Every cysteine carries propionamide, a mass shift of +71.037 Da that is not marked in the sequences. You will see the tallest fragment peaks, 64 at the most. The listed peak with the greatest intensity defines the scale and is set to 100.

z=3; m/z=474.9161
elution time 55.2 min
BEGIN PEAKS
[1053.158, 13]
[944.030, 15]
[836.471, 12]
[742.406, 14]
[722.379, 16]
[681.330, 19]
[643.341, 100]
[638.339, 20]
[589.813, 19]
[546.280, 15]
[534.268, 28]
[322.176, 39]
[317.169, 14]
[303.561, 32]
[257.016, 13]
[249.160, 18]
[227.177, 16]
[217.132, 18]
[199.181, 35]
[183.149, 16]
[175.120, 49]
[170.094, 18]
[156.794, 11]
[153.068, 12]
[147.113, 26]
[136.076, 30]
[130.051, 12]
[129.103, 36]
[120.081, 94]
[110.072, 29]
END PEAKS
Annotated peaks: y1 at 175.120 | y4 at 546.280 | y5 at 643.341 | y5^2 at 322.176 | y6 at 742.406 | y10^2 at 589.813 | y11^2 at 638.339 | b6 at 681.330 | a2 at 217.132 | PGELH internal at 534.268 | Imm-H at 110.072 | Imm-F at 120.081
Possible peptides: {"FPGELHVPLEER": "very high"}
PTMs: none
Formula: C65H99N17O19
Bonds covered: 6 of 11
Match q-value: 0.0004
From protein: 5', 3'-nucleotidase, cytosolic (NT5C, G3X6X2)
Stretches of unproven order: G3-H6, L9-E11

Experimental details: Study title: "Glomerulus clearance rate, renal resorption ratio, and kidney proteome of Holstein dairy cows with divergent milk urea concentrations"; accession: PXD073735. Derived from Bos taurus. Sample conditions: strain: German Holstein; material: kidney cortex and medulla; medium: total mixed ration, 15% crude protein. Protease used: trypsin. The instrument in this experiment was Q Exactive HF.